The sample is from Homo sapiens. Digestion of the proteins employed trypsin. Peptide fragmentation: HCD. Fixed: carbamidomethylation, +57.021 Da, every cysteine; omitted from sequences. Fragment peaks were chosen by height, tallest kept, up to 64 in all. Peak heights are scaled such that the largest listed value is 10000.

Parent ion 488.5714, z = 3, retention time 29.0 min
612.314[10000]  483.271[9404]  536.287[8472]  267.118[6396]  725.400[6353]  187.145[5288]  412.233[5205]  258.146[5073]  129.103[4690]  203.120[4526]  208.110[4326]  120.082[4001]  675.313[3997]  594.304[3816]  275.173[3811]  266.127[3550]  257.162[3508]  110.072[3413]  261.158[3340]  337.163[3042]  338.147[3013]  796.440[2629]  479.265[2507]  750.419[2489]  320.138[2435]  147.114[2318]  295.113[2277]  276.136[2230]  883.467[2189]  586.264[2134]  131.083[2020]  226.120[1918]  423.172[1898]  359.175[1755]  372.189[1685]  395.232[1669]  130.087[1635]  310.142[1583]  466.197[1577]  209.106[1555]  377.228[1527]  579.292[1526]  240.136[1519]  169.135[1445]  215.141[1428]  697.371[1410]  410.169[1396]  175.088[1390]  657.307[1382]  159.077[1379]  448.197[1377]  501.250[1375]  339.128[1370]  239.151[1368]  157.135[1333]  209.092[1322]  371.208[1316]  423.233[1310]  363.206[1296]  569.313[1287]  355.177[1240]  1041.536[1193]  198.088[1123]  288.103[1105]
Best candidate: M[+15.9949]FQSASALEAHQK (confident)
Monoisotopic mass: 1462.6875 Da
Error: +3.3 ppm
Source protein: Zinc finger and SCAN domain-containing protein 22 (ZSCAN22, P10073)
Protein's organism: Homo sapiens
Labelled peaks: 612.314 [y5]; 483.271 [y4]; 267.118 [a2]; 725.400 [y6]; 412.233 [y3]; 258.146 [y2-NH3]; 129.103 [y1-H2O]; 120.082 [Imm-F]; 675.313 [b7-CH4SO]; 594.304 [y5-H2O]; 275.173 [y2]; 266.127 [int. HQ]; 257.162 [y2-H2O]; 110.072 [Imm-H]; 337.163 [int. AHQ]; 338.147 [int. EAH]; 796.440 [y7]; 320.138 [int. EAH-H2O]; 147.114 [y1]; 295.113 [b2]; 276.136 [int. FQ]; 883.467 [y8]; 586.264 [b11-H2O^2]; 131.083 [int. SA-CO]; 423.172 [b3]; 359.175 [b3-CH4SO]; 130.087 [y1-NH3]; 209.106 [int. AH]; 159.077 [int. SA]; 363.206 [y6^2]; 1041.536 [y10]